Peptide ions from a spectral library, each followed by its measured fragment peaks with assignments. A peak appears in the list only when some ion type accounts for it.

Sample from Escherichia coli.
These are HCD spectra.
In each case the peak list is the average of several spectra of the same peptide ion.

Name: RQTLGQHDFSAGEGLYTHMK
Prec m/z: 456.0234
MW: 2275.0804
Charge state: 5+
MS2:
468.736  100 "b(8)++";
679.323  87 "y(5)";
576.781  79 "b(10)-H2O++";
386.215  77 "b(3)";
516.261  57 "y(4)";
684.380  52 "b(6)";
278.154  38 "y(2)";
849.430  37 "y(7)";
285.167  36 "b(2)";
415.217  33 "y(3)";
358.219  32 "a(3)";
421.175  32 "internal DFSA";
244.093  31 "internal GEG";
585.787  24 "b(10)++";
425.217  24 "y(7)++";
480.737  23 "y(8)-H2O++";
340.165  22 "y(5)++";
542.270  21 "b(9)++";
368.203  20 "b(3)-H2O"
Certainty: confident, 99%